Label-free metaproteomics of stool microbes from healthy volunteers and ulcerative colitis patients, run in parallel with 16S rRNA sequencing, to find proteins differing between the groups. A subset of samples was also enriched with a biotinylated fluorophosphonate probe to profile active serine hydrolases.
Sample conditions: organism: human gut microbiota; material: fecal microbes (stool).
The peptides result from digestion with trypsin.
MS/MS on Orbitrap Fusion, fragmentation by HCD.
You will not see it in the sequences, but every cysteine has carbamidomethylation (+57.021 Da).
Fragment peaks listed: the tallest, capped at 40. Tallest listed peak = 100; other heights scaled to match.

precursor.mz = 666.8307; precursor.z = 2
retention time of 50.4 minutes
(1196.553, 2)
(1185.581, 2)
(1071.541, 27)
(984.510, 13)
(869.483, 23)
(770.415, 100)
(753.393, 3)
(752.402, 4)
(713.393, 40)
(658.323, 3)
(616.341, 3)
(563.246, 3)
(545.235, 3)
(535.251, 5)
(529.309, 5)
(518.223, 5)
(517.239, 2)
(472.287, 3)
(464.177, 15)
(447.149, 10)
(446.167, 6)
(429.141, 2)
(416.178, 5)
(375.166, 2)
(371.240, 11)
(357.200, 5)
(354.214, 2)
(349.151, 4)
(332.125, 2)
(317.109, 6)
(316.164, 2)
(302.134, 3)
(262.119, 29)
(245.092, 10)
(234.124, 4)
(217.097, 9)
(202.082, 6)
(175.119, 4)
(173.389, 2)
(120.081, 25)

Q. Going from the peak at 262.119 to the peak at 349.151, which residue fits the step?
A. The step is 87.032; serine (S) has residue mass 87.032 and matches it.

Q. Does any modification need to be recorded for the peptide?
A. No modification to report.

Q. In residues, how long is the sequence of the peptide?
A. Residue count: 13.

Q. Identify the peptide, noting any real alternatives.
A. FNSDVGPSGTPVR (prob. 0.99)

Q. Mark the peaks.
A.
175.12,y(1)
371.24,y(3)
472.29,y(4)
529.31,y(5)
616.34,y(6)
713.39,y(7)
357.20,y(7)++
770.42,y(8)
869.48,y(9)
984.51,y(10)
1071.54,y(11)
1185.58,y(12)
262.12,b(2)
349.15,b(3)
464.18,b(4)
563.25,b(5)
354.21,y(3)-NH3
752.40,y(8)-H2O
753.39,y(8)-NH3
245.09,b(2)-NH3
332.13,b(3)-NH3
446.17,b(4)-H2O
447.15,b(4)-NH3
545.24,b(5)-H2O
234.12,a(2)
535.25,a(5)
658.32,p-NH3++
202.08,internal NS
302.13,internal SDV
317.11,internal NSD
416.18,internal NSDV
120.08,immonium F